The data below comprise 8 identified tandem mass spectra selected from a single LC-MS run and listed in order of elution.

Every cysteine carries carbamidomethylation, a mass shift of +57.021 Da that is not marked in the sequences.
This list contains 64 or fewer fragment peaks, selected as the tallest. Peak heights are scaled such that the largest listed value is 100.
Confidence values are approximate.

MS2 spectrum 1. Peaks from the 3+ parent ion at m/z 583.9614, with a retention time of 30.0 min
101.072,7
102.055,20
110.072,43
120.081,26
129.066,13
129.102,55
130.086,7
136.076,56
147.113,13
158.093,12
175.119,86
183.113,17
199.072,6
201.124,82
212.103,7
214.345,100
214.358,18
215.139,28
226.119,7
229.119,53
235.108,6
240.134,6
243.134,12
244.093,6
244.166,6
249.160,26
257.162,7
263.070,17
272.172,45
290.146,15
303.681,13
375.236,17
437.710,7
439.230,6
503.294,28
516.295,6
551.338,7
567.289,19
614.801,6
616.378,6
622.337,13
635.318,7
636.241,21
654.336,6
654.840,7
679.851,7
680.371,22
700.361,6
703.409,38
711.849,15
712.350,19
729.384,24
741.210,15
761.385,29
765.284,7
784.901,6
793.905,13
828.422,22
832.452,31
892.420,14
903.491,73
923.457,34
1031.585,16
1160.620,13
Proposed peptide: VEVDM[Oxidation]EKAESLQVTR (0.99)
Calculated mass: 1748.8615 Da | Matched intensity: 44%
Matched peaks: 175.119 y1; 201.124 a2; 903.491 y8; 229.119 b2; 703.409 y6; 832.452 y7; 761.385 y13^2; 503.294 y4; 729.384 y13-CH4SO^2; 102.055 immonium E; 712.350 y12^2 13C; 375.236 y3; 1031.585 y9; 711.849 y12^2; 1160.620 y10; 622.337 y11-CH4SO^2; 158.093 y1-NH3; 654.840 y11^2 13C; 101.072 immonium Q; 679.851 y12-CH4SO^2; 654.336 y11^2; 616.378 y5; 516.295 y9^2

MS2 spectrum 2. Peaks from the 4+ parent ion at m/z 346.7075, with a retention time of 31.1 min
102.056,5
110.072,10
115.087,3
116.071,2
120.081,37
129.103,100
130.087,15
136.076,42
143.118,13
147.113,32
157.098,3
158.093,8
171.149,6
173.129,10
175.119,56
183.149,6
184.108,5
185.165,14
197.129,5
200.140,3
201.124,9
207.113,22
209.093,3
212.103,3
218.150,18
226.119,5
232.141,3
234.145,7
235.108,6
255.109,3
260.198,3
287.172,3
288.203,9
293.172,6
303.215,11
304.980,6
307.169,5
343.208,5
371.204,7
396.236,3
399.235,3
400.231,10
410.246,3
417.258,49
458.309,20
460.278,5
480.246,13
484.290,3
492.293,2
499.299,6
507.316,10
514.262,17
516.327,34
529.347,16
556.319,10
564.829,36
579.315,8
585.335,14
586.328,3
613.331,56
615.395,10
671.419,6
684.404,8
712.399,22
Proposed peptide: GVVDRLEVVNKR (0.99)
Calculated mass: 1382.7994 Da | Matched intensity: 43%
Matched peaks: 129.103 a2; 175.119 y1; 417.258 y3; 564.829 y9^2; 516.327 y4; 514.262 int DRLE; 303.215 y2; 507.316 y8^2; 615.395 y5; 556.319 y9-NH3^2; 400.231 y3-NH3; 158.093 y1-NH3; 371.204 int VDR; 499.299 y4-NH3; 102.056 immonium E; 157.098 b2; 484.290 int VDRL; 399.235 int RLE

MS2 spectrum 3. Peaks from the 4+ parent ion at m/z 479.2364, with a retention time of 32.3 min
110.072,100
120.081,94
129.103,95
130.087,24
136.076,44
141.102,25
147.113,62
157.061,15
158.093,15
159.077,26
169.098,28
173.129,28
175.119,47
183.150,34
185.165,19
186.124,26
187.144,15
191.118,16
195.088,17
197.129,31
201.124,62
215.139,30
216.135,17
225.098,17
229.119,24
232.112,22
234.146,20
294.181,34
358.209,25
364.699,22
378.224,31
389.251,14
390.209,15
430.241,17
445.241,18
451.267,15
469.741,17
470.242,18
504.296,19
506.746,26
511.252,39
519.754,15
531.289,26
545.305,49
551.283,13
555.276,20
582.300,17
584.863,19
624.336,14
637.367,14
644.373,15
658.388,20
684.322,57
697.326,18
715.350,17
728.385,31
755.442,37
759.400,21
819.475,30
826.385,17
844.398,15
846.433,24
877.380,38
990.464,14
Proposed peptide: ELSKEDLSPAFDHSPNK (0.90)
Calculated mass: 1912.9167 Da | Matched intensity: 33%
Matched peaks: 110.072 immonium H; 129.103 y1-H2O; 120.081 immonium F; 147.113 y1; 684.322 b6-H2O; 215.139 a2; 506.746 y9^2; 358.209 y3; 130.087 y1-NH3; 445.241 y4; 697.326 y6; 826.385 y7-H2O; 582.300 y5; 844.398 y7

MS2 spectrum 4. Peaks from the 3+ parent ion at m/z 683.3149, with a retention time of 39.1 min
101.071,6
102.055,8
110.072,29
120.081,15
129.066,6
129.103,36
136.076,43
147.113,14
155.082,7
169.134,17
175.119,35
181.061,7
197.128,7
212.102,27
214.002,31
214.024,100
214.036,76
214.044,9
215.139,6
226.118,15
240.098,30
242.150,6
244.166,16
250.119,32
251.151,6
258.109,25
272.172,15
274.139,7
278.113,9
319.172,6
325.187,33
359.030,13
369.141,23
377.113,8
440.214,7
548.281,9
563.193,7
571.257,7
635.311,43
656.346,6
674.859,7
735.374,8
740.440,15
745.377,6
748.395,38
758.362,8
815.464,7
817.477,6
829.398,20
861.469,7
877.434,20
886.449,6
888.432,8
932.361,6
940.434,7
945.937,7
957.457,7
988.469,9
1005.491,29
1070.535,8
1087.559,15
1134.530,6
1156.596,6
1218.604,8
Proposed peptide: NM[Oxidation]DWVSTQLQATCNVHK (0.90)
Calculated mass: 2046.9251 Da | Matched intensity: 14%
Matched peaks: 129.103 y1-H2O; 110.072 immonium H; 829.398 y7; 147.113 y1; 758.362 y6; 377.113 b3; 1070.535 y9; 957.457 y8; 940.434 y8-NH3; 563.193 b4; 101.071 immonium Q

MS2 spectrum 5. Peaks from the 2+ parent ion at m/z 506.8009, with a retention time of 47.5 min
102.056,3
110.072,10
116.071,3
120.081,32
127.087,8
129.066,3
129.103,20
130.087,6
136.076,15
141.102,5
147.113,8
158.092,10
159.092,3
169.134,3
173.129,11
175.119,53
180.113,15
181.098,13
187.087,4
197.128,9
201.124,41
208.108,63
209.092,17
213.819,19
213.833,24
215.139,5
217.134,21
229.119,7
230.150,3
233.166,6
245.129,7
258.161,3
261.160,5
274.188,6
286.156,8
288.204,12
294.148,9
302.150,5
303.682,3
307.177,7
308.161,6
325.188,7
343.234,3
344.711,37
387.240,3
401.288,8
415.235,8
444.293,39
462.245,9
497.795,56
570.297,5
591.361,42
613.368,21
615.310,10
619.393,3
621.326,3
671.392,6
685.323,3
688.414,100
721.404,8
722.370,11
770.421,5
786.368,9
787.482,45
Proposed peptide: QPVPFGLVR (0.99)
Calculated mass: 1011.5866 Da | Matched intensity: 62%
Matched peaks: 688.414 y6; 208.108 b2-H2O; 497.795 precursor-H2O^2; 175.119 y1; 787.482 y7; 591.361 y5; 444.293 y4; 344.711 y6^2; 120.081 immonium F; 217.134 int PF-CO; 209.092 b2-NH3; 158.092 y1-NH3; 197.128 int PV; 721.404 b7-H2O; 415.235 int PFGL; 307.177 b3-H2O; 325.188 b3; 245.129 int PF; 671.392 y6-NH3; 274.188 y2; 308.161 b3-NH3; 302.150 int PFG; 169.134 int PV-CO

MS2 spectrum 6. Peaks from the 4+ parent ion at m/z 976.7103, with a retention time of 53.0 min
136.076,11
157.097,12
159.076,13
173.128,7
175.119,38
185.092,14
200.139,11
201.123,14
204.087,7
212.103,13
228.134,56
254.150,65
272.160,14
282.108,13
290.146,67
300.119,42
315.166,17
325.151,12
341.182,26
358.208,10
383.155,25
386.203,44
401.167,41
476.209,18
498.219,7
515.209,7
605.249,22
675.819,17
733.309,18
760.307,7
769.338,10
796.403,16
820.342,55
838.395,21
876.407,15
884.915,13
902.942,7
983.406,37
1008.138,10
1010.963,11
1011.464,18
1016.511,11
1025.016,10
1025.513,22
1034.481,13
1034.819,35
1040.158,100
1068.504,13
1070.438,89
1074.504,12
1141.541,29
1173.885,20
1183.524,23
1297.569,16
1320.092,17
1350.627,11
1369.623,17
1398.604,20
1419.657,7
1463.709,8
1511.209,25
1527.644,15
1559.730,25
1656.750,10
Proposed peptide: ASLNPSDTPPSVVNEDFLHDLKETNISYSQEADDR (0.99)
Calculated mass: 3902.8082 Da | Matched intensity: 76%
Matched peaks: 1040.158 y27^3; 1070.438 y9; 290.146 y2; 254.150 b3-H2O; 228.134 int LN; 820.342 y7; 386.203 b4; 300.119 int PSD; 401.167 int PSDT; 175.119 y1; 983.406 y8; 1511.209 y26^2; 1559.730 y27^2; 1183.524 y10; 605.249 y5; 1398.604 y12; 476.209 y4; 733.309 y6; 1011.464 y17^2 13C; 1369.623 y23^2; 315.166 int SLN; 1320.092 y22^2; 1297.569 y11; 1527.644 y13; 876.407 y15-NH3^2; 272.160 b3; 201.123 int SL; 185.092 int PS; 282.108 int PSD-H2O; 159.076 b2; 1068.504 b20^2; 212.103 int NP; 884.915 y15^2; 157.097 int PS-CO; 136.076 immonium Y; 1010.963 y17^2; 200.139 int LN-CO; 358.208 a4; 769.338 b8-NH3; 173.128 int SL-CO; 498.219 int PSDTP

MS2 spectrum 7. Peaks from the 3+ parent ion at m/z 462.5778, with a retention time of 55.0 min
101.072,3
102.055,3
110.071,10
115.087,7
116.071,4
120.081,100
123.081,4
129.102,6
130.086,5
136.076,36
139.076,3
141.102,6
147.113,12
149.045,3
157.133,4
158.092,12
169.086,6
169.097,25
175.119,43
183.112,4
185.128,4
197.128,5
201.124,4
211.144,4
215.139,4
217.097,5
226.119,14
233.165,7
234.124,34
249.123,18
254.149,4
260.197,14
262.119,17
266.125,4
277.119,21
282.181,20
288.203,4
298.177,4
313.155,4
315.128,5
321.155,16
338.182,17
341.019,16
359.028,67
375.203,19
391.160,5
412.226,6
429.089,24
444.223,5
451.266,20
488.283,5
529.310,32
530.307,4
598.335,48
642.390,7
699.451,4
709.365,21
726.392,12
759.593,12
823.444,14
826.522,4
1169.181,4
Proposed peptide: NFLSTPQFLYR (0.99)
Calculated mass: 1384.7139 Da | Matched intensity: 52%
Matched peaks: 120.081 immonium F; 598.335 y4; 175.119 y1; 136.076 immonium Y; 234.124 a2; 709.365 y5-NH3; 451.266 y3; 375.203 b3; 338.182 y2; 262.119 b2; 321.155 y2-NH3; 226.119 int PQ; 823.444 y6; 158.092 y1-NH3; 726.392 y5; 412.226 y6^2; 444.223 b4-H2O; 201.124 int LS; 183.112 int LS-H2O; 101.072 immonium Q

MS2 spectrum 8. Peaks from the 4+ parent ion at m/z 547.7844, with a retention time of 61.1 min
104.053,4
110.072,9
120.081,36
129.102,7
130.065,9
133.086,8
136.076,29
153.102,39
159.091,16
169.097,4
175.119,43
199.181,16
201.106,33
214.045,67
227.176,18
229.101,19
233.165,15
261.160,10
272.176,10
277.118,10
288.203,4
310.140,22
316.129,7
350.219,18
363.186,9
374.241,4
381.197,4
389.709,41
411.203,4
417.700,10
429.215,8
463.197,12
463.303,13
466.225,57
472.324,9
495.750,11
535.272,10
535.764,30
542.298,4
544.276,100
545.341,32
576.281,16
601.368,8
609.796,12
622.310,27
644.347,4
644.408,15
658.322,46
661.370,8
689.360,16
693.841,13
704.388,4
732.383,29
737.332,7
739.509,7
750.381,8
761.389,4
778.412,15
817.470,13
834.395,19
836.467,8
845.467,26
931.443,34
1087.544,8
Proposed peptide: LFEWLIAPMPPDHFYRR (0.99)
Calculated mass: 2187.1088 Da | Matched intensity: 58%
Matched peaks: 544.276 y8^2; 658.322 y10^2; 175.119 y1; 389.709 y5^2; 120.081 immonium F; 201.106 int PM-CO; 535.764 y8-NH3^2; 136.076 immonium Y; 310.140 int PPD; 229.101 int PM; 227.176 int LI; 199.181 int LI-CO; 576.281 b4; 689.360 b5; 159.091 immonium W; 778.412 y5; 233.165 a2; 693.841 y11^2; 463.197 int FEW; 609.796 y9^2; 495.750 y7^2; 535.272 y8-H2O^2; 261.160 b2; 277.118 int FE; 363.186 y8^3; 110.072 immonium H; 750.381 y12^2; 661.370 a5; 1087.544 y8; 429.215 int EWL; 316.129 int EW; 104.053 immonium M; 411.203 int EWL-H2O; 761.389 y5-NH3; 169.097 int AP; 381.197 y5-NH3^2; 542.298 int EWLI
Probably co-isolated: VLHIPEFYVGSILR, charge 3, m/z 548.32; its peaks: 288.203 y2; 350.219 b3; 463.303 b4; 545.341 y5; 644.408 y6; 836.467 b7

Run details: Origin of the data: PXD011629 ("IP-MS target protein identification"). The peptides come from proteins digested with trypsin. Ions fragmented via HCD.